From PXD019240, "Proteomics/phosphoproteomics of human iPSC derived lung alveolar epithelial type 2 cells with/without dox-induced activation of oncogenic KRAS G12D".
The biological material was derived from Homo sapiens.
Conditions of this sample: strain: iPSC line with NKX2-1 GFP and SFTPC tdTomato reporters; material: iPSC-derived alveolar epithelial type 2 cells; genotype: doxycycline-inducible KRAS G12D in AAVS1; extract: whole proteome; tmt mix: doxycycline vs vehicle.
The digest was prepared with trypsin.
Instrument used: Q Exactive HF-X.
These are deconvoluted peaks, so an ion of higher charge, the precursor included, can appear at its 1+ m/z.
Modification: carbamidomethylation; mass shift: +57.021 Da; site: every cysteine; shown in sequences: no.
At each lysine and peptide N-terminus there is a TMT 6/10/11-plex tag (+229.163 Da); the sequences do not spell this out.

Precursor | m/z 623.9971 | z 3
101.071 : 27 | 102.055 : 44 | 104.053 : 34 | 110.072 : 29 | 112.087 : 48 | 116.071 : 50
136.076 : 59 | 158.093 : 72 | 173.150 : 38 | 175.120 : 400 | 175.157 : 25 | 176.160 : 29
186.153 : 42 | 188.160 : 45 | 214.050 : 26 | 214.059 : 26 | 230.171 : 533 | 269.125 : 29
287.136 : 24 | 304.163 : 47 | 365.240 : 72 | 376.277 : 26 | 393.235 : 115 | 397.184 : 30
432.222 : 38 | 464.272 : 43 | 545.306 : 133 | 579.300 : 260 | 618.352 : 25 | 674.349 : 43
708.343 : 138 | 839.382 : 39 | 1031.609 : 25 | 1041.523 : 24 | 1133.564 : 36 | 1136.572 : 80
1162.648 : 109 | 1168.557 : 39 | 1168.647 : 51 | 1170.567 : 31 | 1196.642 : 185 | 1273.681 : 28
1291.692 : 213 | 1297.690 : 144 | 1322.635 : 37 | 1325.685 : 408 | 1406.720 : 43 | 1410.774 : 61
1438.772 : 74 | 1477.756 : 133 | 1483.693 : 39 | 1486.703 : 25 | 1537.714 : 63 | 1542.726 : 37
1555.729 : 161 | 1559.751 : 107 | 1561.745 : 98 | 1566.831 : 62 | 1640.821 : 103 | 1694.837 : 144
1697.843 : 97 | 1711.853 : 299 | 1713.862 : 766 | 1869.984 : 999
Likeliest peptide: YADEMKEIQER
Chance of being right: 0.99
Molecular formula: C75[13C]8H134N18[15N]2O26S
Theoretical neutral mass: 1868.9708 Da
Share of listed intensity explained: 65%
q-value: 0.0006
Protein match: Transcriptional regulator protein Pur-beta (PURB, Q96QR8)
Protein positions: 275-285
Protein's organism: Homo sapiens
Precursor neutral mass: 1868.969 Da
Order not fixed by the main ion series: none
Labelled peaks: 101.071 (Q immonium), 102.055 (E immonium), 104.053 (M immonium), 112.087 (R-NH3 immonium), 136.076 (Y immonium), 158.093 (y1-NH3+), 175.120 (y1+), 230.171 (intact tag), 287.136 (y2-NH3+), 304.163 (y2+), 365.240 (a1+), 393.235 (b1+), 432.222 (y3+), 464.272 (b2+), 545.306 (y4+), 579.300 (b3+), 618.352 (internal EMK), 674.349 (y5+), 708.343 (b4+), 839.382 (b5+), 1031.609 (y6+), 1162.648 (y7+), 1168.647 (a6+), 1196.642 (b6+), 1273.681 (y8-H2O+), 1291.692 (y8+), 1297.690 (a7+), 1325.685 (b7+), 1406.720 (y9+), 1410.774 (a8+), 1438.772 (b8+), 1477.756 (y10+), 1566.831 (b9+), 1869.984 (parent+)